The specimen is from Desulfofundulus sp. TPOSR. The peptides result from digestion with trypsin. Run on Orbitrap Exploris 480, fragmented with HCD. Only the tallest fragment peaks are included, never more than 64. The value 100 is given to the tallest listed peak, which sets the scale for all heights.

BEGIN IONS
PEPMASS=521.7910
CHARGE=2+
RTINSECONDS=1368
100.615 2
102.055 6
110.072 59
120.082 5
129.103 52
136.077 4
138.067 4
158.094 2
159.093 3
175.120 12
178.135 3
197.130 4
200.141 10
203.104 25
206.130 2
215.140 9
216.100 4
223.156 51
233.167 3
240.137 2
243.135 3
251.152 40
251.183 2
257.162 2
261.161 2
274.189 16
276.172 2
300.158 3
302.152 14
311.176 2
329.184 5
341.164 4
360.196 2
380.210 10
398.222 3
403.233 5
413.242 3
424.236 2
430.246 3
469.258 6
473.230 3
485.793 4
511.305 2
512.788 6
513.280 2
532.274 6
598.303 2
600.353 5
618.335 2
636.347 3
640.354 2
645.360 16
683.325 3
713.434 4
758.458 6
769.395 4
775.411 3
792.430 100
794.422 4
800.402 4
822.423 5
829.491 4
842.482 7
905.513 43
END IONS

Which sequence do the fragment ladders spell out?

For the precursor at m/z 521.7910 in charge state 2+, the neutral mass is 1041.567 Da.

y ladder, read from the C-terminal end, beginning with water plus a proton (19.018):
y1 175.120: +156.102 = R
y2 274.189: +99.069 = V
y3 403.233: +129.044 = E
y4 532.274: +129.041 = E
y5 645.360: +113.086 = L/I
y6 792.430: +147.070 = F
y7 905.513: +113.083 = L/I
From the last y ion up to MH+: 137.06 = H

b-ion series, N-terminus onward, starting at 1.007 (a proton):
b2 251.152: +250.145 = perhaps H + L/I (order unknown)
b3 398.222: +147.070 = F
b4 511.305: +113.083 = L/I
b5 640.354: +129.049 = E
b6 769.395: +129.041 = E
The gap from the last b ion to the whole peptide (MH+, less water) is 255.17, which corresponds to perhaps R + V (order unknown)

The peptide HLFLEEVR is the match, with a theoretical mass of 1041.561 Da. Telling L from I takes more than these masses.

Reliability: high, 99%
Fragment ions: 175.120 [y1], 274.189 [y2], 403.233 [y3], 532.274 [y4], 645.360 [y5], 792.430 [y6], 905.513 [y7], 251.152 [b2], 398.222 [b3], 511.305 [b4], 640.354 [b5], 769.395 [b6], 158.094 [y1-17], 257.162 [y2-17], 775.411 [y6-17], 380.210 [b3-18], 223.156 [a2], 512.788 [p-18(2+)], 513.280 [p-17(2+)], 215.140 [int. LE-28], 233.167 [int. LF-28], 243.135 [int. LE], 261.161 [int. LF], 102.055 [imm. E], 110.072 [imm. H], 120.082 [imm. F]